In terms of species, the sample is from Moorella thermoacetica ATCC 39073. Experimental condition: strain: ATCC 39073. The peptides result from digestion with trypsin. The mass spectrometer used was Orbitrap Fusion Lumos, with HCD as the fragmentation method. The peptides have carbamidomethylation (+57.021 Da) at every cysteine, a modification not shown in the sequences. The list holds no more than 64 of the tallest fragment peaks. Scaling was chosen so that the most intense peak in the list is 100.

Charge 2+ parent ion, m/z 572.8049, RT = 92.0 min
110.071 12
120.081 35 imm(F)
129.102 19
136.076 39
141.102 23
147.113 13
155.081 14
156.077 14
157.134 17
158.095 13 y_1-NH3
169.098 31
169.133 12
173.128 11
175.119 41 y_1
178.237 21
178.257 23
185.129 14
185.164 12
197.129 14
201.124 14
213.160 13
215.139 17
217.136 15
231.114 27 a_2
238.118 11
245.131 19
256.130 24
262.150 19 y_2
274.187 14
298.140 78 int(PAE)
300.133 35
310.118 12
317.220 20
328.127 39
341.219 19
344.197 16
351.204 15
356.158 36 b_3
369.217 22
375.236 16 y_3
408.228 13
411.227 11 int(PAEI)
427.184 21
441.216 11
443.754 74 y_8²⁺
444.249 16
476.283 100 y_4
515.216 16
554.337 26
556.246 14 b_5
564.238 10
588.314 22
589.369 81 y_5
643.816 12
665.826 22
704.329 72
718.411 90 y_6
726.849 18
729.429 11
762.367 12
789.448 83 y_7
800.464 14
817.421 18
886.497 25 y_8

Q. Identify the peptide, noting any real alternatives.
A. [-17.0265]-QFPAEITISR (very strong, 99%)

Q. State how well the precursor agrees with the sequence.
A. The computed m/z is 572.8035; the error is therefore +2.5 ppm.